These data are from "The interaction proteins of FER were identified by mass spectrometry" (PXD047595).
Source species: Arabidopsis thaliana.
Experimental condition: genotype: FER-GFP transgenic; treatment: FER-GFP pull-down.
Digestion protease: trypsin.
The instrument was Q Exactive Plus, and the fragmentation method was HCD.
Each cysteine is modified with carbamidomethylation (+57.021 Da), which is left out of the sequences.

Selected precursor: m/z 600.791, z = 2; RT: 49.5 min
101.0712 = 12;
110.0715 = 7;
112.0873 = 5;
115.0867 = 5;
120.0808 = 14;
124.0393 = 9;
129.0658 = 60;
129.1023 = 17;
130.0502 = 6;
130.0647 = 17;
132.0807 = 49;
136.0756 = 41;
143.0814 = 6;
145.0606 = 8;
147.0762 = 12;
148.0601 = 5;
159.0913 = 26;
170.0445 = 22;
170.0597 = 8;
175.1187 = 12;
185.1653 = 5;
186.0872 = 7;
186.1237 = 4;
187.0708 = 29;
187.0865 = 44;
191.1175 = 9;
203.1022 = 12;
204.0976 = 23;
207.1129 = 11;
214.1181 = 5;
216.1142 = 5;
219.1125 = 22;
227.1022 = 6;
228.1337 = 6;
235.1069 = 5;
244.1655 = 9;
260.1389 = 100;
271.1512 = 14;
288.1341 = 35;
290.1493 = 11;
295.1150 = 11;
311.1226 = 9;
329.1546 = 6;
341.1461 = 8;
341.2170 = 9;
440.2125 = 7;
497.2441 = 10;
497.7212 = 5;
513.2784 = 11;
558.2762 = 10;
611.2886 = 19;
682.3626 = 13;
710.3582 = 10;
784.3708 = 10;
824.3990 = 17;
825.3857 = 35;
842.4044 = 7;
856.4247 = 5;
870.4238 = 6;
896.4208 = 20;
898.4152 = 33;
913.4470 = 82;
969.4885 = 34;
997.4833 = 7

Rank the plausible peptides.
1) TWGGRPENVNA [0.99]

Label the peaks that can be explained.
m/z 204.0976: y2
m/z 856.4247: y8
m/z 913.4470: y9
m/z 288.1341: b2
m/z 558.2762: b5
m/z 784.3708: b7
m/z 898.4152: b8
m/z 997.4833: b9
m/z 186.0872: y2-H2O
m/z 187.0708: y2-NH3
m/z 896.4208: y9-NH3
m/z 260.1389: a2
m/z 870.4238: a8
m/z 969.4885: a9
m/z 271.1512: internal GGR
m/z 341.1461: internal PEN
m/z 440.2125: internal PENV
m/z 497.2441: internal RPEN
m/z 112.0873: imm. R-NH3
m/z 159.0913: imm. W

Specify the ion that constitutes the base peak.
At m/z 260.1389 the ion is a2, which denotes the first 2 residues (TW), charge 1+, minus CO.

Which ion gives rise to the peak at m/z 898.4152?
The ion b8 accounts for m/z 898.4152: the first 8 residues (TWGGRPEN), charge 1+.

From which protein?
Fructose-bisphosphate aldolase 2, chloroplastic (FBA2, Q944G9), residues 348 to 358.

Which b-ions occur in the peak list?
b2, b5, b7, b8 and b9.